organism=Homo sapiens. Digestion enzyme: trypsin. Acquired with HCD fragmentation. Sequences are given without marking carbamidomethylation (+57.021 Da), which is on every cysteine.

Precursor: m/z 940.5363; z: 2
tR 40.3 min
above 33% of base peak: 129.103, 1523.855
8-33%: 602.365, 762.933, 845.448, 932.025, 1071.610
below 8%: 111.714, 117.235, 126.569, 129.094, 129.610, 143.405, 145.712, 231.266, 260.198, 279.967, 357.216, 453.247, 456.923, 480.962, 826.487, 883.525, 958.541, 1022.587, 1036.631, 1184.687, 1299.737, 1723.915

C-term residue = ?
Residue: lysine (K).

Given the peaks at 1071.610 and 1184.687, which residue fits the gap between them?
A residue mass of 113.084, that of leucine or isoleucine (L/I), matches the observed gap of 113.077.

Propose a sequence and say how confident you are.
DLKPQNLLINERGELK
Match probability: 99%

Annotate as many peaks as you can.
y1-18 129.10 | y13 1523.86 | y7 845.45 | y5 602.37 | y9 1071.61 | precursor-17^2 932.03 | y2 260.20 | y8 958.54 | y14^2 826.49 | y10 1184.69 | internal PQNL 453.25 | b3 357.22

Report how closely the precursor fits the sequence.
The calculated m/z is 940.5336, so the error is +2.8 ppm.